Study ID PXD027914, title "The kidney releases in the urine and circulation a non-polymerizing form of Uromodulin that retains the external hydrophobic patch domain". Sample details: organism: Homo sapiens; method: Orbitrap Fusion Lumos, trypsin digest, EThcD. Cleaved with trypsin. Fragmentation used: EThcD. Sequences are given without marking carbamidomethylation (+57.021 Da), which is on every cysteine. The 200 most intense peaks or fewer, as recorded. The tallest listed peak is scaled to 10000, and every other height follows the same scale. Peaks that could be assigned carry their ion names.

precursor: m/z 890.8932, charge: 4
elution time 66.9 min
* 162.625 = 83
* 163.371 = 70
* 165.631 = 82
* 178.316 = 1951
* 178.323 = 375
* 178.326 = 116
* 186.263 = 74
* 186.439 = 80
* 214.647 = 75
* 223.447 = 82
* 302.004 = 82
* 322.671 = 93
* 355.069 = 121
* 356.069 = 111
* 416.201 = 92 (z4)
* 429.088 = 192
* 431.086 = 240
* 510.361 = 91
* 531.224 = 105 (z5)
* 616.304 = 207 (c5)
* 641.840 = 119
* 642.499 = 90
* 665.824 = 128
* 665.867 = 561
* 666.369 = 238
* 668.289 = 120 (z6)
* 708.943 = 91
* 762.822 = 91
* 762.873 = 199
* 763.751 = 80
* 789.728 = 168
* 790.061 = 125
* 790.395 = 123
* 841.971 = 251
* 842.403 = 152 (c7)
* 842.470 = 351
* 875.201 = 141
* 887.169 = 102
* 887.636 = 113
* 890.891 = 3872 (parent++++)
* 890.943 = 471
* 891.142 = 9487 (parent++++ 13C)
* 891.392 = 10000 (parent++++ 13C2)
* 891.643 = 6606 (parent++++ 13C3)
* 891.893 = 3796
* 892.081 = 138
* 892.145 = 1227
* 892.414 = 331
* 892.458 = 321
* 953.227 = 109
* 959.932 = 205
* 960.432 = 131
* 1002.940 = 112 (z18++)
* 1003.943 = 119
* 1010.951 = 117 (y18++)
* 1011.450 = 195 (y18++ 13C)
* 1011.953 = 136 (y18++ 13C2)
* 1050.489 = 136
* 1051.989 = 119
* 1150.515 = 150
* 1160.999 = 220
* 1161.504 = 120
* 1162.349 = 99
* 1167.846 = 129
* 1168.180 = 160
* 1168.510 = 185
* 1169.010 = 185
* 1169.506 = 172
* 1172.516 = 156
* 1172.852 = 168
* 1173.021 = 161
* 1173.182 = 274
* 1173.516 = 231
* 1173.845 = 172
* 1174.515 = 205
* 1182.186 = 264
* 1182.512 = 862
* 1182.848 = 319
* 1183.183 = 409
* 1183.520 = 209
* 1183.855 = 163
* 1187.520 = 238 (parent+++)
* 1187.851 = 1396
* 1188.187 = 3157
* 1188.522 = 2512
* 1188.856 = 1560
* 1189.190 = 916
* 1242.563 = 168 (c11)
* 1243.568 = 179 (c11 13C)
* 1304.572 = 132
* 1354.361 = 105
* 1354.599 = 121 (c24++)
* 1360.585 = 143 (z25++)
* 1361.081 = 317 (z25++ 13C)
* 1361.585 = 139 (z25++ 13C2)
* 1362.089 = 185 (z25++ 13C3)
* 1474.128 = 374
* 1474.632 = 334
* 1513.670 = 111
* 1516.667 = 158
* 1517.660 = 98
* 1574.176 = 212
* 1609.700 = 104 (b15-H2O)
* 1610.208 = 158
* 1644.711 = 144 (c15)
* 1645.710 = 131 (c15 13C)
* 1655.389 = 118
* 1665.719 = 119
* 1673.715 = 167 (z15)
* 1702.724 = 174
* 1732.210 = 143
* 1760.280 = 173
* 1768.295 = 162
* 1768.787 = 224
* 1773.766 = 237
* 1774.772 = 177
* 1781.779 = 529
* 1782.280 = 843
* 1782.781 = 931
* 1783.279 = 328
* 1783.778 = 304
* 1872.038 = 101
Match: SERPEEPNQASDAESMLPIDEHVEEGHDAEGR
Match confidence: fairly high, 90%
Other possibilities: none close
Calculated monoisotopic mass: 3559.5394 Da | Explained intensity: 49% | Backbone bonds with an ion: 10 of 31 | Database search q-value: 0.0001 | Neutral mass: 3559.544 Da | Order taken from the database: S1-E5, E6-P7, N8-S11, D12-E14, M16-L17, P18-E24, E25-G26, A29-R32